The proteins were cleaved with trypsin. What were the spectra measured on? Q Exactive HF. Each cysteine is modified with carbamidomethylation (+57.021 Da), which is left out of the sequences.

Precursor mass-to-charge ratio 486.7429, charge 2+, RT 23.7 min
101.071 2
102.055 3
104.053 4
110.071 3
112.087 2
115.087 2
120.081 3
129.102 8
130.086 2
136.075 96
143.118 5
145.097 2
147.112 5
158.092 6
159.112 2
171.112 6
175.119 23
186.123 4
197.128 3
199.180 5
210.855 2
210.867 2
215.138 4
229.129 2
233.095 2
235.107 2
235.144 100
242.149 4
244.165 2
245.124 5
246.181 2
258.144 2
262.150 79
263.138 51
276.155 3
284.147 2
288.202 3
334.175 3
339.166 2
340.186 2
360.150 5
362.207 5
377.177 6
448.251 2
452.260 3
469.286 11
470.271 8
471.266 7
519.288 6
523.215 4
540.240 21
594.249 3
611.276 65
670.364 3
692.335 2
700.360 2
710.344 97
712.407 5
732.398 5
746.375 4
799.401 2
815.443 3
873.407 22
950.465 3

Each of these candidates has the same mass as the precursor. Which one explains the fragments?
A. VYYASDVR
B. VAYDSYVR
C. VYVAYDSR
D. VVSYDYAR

C = VYVAYDSR. Matched b and y ions: 4 for A, 4 for B, 9 for C and 2 for D.

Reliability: 0.99
Peak assignments: 112.087 imm. R-NH3, 136.075 imm. Y, 143.118 VA-CO internal, 158.092 y1-NH3, 171.112 VA internal, 175.119 y1, 235.107 AY internal, 235.144 a2, 262.150 y2, 263.138 b2, 334.175 YVA internal, 360.150 y3-NH3, 362.207 b3, 377.177 y3, 523.215 y4-NH3, 540.240 y4, 594.249 y5-NH3, 611.276 y5, 692.335 y6-H2O, 710.344 y6, 873.407 y7